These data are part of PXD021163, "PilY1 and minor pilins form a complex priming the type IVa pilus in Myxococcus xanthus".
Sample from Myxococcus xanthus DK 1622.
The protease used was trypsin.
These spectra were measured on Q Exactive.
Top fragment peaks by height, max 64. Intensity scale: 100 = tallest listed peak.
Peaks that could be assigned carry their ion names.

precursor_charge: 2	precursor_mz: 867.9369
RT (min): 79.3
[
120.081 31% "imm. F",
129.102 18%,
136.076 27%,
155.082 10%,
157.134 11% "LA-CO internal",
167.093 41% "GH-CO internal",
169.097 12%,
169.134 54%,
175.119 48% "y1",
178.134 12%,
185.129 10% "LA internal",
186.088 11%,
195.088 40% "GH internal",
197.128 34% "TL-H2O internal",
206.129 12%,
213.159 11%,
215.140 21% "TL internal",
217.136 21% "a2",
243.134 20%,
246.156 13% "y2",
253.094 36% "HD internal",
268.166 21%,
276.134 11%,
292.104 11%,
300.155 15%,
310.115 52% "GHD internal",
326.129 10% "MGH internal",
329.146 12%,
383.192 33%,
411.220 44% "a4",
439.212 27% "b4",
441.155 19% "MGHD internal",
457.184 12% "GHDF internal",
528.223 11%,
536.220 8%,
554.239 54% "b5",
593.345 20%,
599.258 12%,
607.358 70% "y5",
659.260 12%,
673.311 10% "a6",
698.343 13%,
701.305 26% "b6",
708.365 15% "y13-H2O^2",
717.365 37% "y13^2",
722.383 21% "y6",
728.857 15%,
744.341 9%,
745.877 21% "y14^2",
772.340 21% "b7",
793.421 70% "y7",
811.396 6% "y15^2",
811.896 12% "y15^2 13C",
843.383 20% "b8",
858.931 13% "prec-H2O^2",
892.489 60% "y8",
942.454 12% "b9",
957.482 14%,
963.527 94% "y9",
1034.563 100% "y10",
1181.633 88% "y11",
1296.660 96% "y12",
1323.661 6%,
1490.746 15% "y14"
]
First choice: LMGHDFAAVADFTLAR, very strong
Elemental formula: C78H119N21O22S
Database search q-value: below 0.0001
Organism: Myxococcus xanthus
Neutral mass: 1733.859 Da